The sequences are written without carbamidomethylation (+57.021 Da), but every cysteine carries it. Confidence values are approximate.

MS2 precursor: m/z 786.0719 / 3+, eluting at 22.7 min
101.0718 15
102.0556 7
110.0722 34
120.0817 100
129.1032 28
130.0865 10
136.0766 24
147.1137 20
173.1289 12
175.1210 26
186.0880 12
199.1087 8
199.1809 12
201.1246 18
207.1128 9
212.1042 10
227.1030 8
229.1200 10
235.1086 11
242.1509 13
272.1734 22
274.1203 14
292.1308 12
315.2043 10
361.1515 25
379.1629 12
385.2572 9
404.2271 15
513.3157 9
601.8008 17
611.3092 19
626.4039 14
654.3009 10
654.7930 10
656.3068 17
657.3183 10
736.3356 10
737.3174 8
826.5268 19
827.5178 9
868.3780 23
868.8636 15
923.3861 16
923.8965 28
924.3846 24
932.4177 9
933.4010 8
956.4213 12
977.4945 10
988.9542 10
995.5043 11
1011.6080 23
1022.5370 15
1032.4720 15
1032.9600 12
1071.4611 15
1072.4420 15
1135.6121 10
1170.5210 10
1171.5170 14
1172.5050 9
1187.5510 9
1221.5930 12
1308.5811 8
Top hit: TTEETEVELGQQGQSLLQLPR - 0.90
Matched intensity: 16%
Taxon: Homo sapiens
What each peak is:
101.0718 15 immonium Q
102.0556 7 immonium E
110.0722 34 n/a
120.0817 100 n/a
129.1032 28 n/a
130.0865 10 n/a
136.0766 24 n/a
147.1137 20 n/a
173.1289 12 n/a
175.1210 26 y1
186.0880 12 n/a
199.1087 8 n/a
199.1809 12 n/a
201.1246 18 n/a
207.1128 9 n/a
212.1042 10 n/a
227.1030 8 n/a
229.1200 10 n/a
235.1086 11 n/a
242.1509 13 n/a
272.1734 22 y2
274.1203 14 n/a
292.1308 12 n/a
315.2043 10 n/a
361.1515 25 n/a
379.1629 12 n/a
385.2572 9 y3
404.2271 15 n/a
513.3157 9 y4
601.8008 17 n/a
611.3092 19 n/a
626.4039 14 y5
654.3009 10 n/a
654.7930 10 n/a
656.3068 17 n/a
657.3183 10 n/a
736.3356 10 n/a
737.3174 8 n/a
826.5268 19 y7
827.5178 9 n/a
868.3780 23 n/a
868.8636 15 n/a
923.3861 16 n/a
923.8965 28 n/a
924.3846 24 n/a
932.4177 9 n/a
933.4010 8 n/a
956.4213 12 n/a
977.4945 10 n/a
988.9542 10 n/a
995.5043 11 n/a
1011.6080 23 y9
1022.5370 15 n/a
1032.4720 15 b9
1032.9600 12 n/a
1071.4611 15 n/a
1072.4420 15 n/a
1135.6121 10 n/a
1170.5210 10 n/a
1171.5170 14 n/a
1172.5050 9 n/a
1187.5510 9 n/a
1221.5930 12 n/a
1308.5811 8 n/a

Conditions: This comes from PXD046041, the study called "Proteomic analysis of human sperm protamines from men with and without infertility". Organism of origin: Homo sapiens. Proteolysis: trypsin. Data acquired on Orbitrap Fusion Lumos.